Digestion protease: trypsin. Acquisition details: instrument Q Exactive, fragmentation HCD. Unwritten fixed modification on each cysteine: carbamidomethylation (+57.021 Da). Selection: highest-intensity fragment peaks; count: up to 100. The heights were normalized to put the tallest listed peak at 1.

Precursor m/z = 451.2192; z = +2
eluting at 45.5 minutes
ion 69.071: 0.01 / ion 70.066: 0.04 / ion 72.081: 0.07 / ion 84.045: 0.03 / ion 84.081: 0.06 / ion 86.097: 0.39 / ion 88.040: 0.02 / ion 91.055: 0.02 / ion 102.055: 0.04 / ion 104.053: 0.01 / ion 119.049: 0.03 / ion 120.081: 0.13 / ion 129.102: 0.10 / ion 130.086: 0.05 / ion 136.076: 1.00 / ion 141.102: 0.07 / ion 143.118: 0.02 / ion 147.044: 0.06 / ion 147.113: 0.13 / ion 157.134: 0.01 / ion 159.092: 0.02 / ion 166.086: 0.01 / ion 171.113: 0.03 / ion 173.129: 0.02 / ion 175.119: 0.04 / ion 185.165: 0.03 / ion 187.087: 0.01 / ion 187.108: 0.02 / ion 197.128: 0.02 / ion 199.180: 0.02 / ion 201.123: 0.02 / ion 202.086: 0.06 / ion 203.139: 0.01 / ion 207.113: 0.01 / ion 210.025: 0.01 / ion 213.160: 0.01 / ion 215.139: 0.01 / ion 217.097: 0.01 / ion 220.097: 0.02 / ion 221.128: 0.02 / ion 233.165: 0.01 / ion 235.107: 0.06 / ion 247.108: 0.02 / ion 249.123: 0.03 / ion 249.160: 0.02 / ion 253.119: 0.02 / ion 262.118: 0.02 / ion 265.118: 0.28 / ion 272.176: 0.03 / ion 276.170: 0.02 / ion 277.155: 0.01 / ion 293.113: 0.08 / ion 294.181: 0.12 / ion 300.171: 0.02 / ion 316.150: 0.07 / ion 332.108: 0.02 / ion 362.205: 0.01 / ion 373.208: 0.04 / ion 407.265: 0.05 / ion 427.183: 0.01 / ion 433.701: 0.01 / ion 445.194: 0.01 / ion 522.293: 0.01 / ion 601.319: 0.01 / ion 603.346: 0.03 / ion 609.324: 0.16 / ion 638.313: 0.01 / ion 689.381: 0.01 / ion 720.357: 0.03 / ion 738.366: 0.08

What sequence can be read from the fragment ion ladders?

For precursor m/z 451.2192 and charge 2+: neutral mass 900.424 Da.

y ladder from the C-terminus, baseline water + proton = 19.018:
y1 147.113: +128.095 = K
y2 294.181: +147.068 = F
y3 407.265: +113.084 = L/I
y4 522.293: +115.028 = D
y5 609.324: +87.031 = S
y6 738.366: +129.042 = E
MH+ - last y ion: 163.07 = Y

Peptide match YESDLFK; calc. mass 900.423 Da. The mass differences alone cannot distinguish L from I.

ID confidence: confident, 99%
Fragment annotation:
84.045,Imm-E-H2O
84.081,Imm-K-NH3
86.097,Imm-L/I
88.040,Imm-D
102.055,Imm-E
120.081,Imm-F
129.102,y1-H2O
130.086,y1-NH3
136.076,Imm-Y
147.113,y1
265.118,a2
276.170,y2-H2O
277.155,y2-NH3
293.113,b2
294.181,y2
316.150,int. SDL
332.108,int. ESD
407.265,y3
445.194,int. ESDL
522.293,y4
609.324,y5
720.357,y6-H2O
738.366,y6